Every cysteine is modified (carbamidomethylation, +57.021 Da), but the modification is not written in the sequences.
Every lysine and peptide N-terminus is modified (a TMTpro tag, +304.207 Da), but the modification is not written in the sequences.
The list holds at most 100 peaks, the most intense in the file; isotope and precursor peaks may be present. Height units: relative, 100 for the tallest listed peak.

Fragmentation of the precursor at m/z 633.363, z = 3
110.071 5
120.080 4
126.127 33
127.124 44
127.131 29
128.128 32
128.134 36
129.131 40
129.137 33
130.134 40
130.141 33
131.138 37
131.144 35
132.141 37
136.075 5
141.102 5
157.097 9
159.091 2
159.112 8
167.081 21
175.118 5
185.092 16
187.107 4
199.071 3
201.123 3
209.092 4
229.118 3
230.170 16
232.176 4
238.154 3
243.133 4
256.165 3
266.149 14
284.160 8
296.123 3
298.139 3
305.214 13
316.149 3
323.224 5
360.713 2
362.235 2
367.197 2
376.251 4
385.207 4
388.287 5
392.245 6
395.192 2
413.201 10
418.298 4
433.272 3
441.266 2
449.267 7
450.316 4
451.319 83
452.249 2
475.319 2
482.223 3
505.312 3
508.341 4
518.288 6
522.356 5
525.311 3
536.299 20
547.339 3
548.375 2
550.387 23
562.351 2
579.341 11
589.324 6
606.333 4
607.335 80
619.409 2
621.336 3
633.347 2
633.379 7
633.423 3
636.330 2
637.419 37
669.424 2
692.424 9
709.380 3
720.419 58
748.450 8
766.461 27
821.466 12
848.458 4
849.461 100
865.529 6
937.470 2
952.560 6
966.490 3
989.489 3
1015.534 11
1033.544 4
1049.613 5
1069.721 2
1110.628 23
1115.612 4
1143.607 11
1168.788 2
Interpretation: SGSALEPSVESVK (99%)
PTMs: only the fixed ones
Monoisotopic mass: 1897.0654 Da
Share of listed intensity explained: 84%
Backbone bonds with an ion: 12 of 12
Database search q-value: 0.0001
From protein: Protein phosphatase 1B (Ppm1b, P36993)
Location: 91-103
Order taken from the database: none
Fragment ions: y1 451.319, y2 550.387, y3 637.419, y4 766.461, y5 865.529, y5++ 433.272, y6 952.560, y7 1049.613, y7++ 525.311, b1 392.245, b2 449.267, b3 536.299, b4 607.335, b5 720.419, b6 849.461, b8 1033.544, y3-H2O 619.409, y4-H2O 748.450, b3-H2O 518.288, b4-H2O 589.324, b8-H2O 1015.534, a4 579.341, a5 692.424, a6 821.466, internal-PS-CO 157.097, internal-SV-CO 159.112, internal-PS-H2O 167.081, internal-PS 185.092, internal-SV 187.107, internal-VE-CO 201.123, internal-VE 229.118, internal-LE 243.133, internal-PSV-H2O 266.149, internal-PSV 284.160, internal-SVE-H2O 298.139, internal-SVE 316.149, internal-EPSV 413.201, tag ion 305.214, reporter ion 126.127, reporter ion 127.124, reporter ion 127.131, reporter ion 128.128, reporter ion 128.134, reporter ion 129.131, reporter ion 129.137, reporter ion 130.134, reporter ion 130.141, reporter ion 131.138, reporter ion 131.144, reporter ion 132.141

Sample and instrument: The origin of the sample is Mus musculus. Recorded for this sample: material: chondrocytes; extract: total protein (unenriched); fraction: 11. Proteolytic enzyme: trypsin. Measurements were performed with Orbitrap Fusion Lumos as the instrument.